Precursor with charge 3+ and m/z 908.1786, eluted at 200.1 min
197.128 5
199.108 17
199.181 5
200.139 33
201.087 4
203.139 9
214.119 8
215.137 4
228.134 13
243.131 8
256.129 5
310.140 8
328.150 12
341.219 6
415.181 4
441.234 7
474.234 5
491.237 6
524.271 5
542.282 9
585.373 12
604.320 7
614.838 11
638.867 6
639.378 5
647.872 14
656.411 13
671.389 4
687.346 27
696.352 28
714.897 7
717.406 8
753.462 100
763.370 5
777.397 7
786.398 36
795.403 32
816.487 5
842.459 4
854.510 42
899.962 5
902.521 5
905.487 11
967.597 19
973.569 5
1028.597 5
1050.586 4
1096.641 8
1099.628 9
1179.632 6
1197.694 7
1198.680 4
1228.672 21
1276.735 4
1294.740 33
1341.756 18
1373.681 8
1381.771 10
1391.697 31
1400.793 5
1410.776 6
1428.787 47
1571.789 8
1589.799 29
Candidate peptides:
1. TTALIRPFGAAELSPTELTPAPISLR, 0.90
Molecular formula: C123H204N32O37
Theoretical neutral mass: 2721.5065 Da
Intensity explained: 55%
Bond coverage: 12 of 25
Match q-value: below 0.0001
Assigned peaks: 199.108 -> int. PT, 201.087 -> int. AE, 256.129 -> b3-18, 310.140 -> int. PTE-18, 328.150 -> int. PTE, 415.181 -> int. SPTE, 441.234 -> int. PTEL, 542.282 -> int. PTELT, 585.373 -> y5, 614.838 -> b12^2, 638.867 -> y12-18^2, 639.378 -> b6-17, 647.872 -> y12^2, 656.411 -> b6, 714.897 -> b14^2, 753.462 -> b7, 854.510 -> y8, 967.597 -> y9, 1028.597 -> b10, 1096.641 -> y10, 1099.628 -> b11, 1197.694 -> y11, 1228.672 -> b12, 1276.735 -> y12-18, 1294.740 -> y12, 1341.756 -> b13, 1381.771 -> y13, 1400.793 -> a14, 1410.776 -> b14-18, 1428.787 -> b14

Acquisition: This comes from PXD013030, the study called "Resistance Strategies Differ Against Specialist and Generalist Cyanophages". Experimental condition: organism: Synechococcus; treatment: cyanophage infection. Enzyme: trypsin. The instrument was Q Exactive, and the fragmentation method was HCD.